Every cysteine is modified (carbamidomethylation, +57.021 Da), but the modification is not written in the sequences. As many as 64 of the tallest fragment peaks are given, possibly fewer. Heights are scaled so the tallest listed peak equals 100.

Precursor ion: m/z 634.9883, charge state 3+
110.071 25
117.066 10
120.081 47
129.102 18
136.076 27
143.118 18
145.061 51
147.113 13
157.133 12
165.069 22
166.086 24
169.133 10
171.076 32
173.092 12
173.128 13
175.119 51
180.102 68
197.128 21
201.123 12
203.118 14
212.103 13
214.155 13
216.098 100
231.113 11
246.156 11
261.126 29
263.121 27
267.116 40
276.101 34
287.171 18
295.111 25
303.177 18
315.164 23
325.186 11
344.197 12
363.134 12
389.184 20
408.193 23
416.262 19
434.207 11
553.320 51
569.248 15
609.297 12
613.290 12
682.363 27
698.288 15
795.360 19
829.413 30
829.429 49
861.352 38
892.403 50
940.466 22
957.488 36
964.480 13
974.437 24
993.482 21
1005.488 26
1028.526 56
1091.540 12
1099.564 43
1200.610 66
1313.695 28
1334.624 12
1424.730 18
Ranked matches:
1. SGAVM[Oxidation]QLTAAQFEHLQR (near certain)
PTMs: oxidation on M5
Precursor mass error: +0.7 ppm
Explained intensity: 50%
Bonds covered: 14 of 16
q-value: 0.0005
Peak annotations:
b3: 216.098
y10: 1200.610
y8: 1028.526
y4: 553.320
b2: 145.061
y1: 175.119
y6: 829.429
imm. F: 120.081
y9: 1099.564
y7: 957.488
internal M[Oxidation]Q: 276.101
y11: 1313.695
y5: 682.363
imm. H: 110.071
b4: 315.164
y7-NH3: 940.466
internal M[Oxidation]QL: 389.184
y3: 416.262
y2: 303.177
a4: 287.171
y12-NH3: 1424.730
internal TA: 173.092
a2: 117.066

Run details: The study covers Spodoptera frugiperda and Trichoplusia ni. The sample: strain: Sf21; material: cells; extract: tryptic peptides, high pH reversed-phase prefractionated; method: MaxQuant Andromeda peak list, HCD FTMS. Digest: trypsin. Multiply charged fragments may be listed at their singly charged m/z, since the data were charge-deconvoluted.